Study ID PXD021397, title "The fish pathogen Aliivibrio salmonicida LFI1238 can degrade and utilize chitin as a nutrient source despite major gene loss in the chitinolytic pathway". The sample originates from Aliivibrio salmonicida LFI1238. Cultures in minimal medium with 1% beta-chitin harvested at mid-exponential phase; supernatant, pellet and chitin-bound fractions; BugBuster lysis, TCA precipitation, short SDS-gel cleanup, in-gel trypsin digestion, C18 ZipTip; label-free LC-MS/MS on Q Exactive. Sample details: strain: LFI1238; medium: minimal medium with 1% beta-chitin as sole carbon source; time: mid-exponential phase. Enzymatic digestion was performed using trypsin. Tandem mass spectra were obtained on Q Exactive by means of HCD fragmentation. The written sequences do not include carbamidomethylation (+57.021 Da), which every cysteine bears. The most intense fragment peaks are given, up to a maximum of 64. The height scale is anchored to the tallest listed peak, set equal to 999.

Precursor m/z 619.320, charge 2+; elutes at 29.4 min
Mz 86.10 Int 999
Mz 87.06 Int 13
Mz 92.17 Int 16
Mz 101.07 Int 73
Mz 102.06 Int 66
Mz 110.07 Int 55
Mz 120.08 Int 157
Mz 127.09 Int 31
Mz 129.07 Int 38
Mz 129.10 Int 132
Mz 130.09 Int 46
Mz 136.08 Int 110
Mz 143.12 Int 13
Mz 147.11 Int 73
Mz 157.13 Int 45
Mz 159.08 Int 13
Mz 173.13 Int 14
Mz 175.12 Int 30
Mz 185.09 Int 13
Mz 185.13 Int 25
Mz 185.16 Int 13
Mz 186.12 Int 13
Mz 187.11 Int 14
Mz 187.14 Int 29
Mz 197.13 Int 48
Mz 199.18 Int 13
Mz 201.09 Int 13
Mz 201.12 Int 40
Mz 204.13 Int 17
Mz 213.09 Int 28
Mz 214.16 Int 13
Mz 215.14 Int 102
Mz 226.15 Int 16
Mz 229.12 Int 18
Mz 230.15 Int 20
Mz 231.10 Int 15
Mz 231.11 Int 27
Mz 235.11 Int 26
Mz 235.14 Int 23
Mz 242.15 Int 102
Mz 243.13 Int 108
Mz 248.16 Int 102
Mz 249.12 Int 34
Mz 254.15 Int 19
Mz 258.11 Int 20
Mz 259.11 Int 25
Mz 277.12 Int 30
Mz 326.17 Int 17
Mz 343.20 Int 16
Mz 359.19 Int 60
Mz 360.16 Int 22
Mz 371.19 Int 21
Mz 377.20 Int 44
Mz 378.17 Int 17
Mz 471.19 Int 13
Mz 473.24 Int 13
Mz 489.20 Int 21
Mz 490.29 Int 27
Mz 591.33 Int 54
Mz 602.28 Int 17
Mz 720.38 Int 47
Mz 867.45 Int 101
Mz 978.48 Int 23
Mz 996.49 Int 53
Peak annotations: 86.10: imm L/I, 101.07: a2, 102.06: imm E, 120.08: imm F, 129.07: b2, 129.10: y1-H2O, 130.09: y1-NH3, 147.11: y1, 157.13: int AI-CO, 185.13: int AI, 187.14: int TI-CO, 197.13: int TI-H2O, 213.09: int ET-H2O, 214.16: a3, 215.14: int TI, 230.15: y2-H2O, 231.10: int ET, 242.15: b3, 243.13: int IE, 248.16: y2, 249.12: int EF-CO, 259.11: int EF-H2O, 277.12: int EF, 343.20: a4, 359.19: y3-H2O, 360.16: int FET-H2O, 371.19: b4, 377.20: y3, 378.17: int FET, 490.29: y4, 591.33: y5, 720.38: y6, 867.45: y7, 978.48: y8-H2O, 996.49: y8
Peptide call: GAIEFETIETK
Estimated confidence: almost certain, 99%
PTMs: none
Bond coverage: 9 of 10
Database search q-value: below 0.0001
Protein's organism: Aliivibrio salmonicida
Residues whose order the peaks leave open: G1-A2